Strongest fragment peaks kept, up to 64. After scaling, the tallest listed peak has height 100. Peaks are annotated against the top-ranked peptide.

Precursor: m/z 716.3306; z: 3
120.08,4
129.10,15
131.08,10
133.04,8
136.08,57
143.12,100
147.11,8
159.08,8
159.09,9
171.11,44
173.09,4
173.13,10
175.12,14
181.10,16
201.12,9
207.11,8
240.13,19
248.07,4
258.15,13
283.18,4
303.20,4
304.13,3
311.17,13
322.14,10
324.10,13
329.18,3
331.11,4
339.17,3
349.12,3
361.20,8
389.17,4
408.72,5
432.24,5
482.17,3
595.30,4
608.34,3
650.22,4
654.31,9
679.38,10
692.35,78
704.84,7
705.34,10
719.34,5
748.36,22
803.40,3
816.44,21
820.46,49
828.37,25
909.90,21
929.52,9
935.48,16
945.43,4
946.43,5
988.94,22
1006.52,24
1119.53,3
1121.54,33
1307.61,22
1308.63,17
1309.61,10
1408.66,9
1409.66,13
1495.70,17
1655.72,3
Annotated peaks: SA-CO internal = 131.08; imm C(cam) = 133.04; imm Y = 136.08; a2 = 143.12; SA internal = 159.08; imm W = 159.09; b2 = 171.11; y1 = 175.12; b3-H2O = 240.13; C(+57.02)S internal = 248.07; b3 = 258.15; SAY-H2O internal = 304.13; b4-H2O = 311.17; SAY internal = 322.14; YC(+57.02) internal = 324.10; b4 = 329.18; C(+57.02)ST-H2O internal = 331.11; C(+57.02)ST internal = 349.12; y2 = 361.20; y3 = 432.24; SAYC(+57.02) internal = 482.17; y4 = 595.30; y10++ = 654.31; y5 = 692.35; y11++ = 704.84; y11++ 13C = 705.34; y12++ = 748.36; y6 = 820.46; y13++ = 828.37; y14++ = 909.90; y7 = 935.48; y15++ = 945.43; y16++ = 988.94; y8 = 1006.52; y9 = 1121.54; y10 = 1307.61; y11 = 1408.66; y11 13C = 1409.66; y12 = 1495.70; y13 = 1655.72
Peptide call: AVSAYC(+57.02)STWDADKPYAWR
Confidence in the match: 99%
Lower-ranked matches: none
Error: +5.7 ppm; Matched intensity: 80%; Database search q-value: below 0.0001; Measured neutral mass: 2145.970 Da; Residues whose order the peaks leave open: A1-V2

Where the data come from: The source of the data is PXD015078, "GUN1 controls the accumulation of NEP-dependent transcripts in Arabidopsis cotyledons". Species sampled: Arabidopsis thaliana. Sample conditions: strain: Col-0; genotype: wild type; material: seedlings (cotyledons); treatment: lincomycin; time: 6 days after sowing; extract: soluble protein fraction. The digestion used trypsin. Mass spectrometer used: Q Exactive.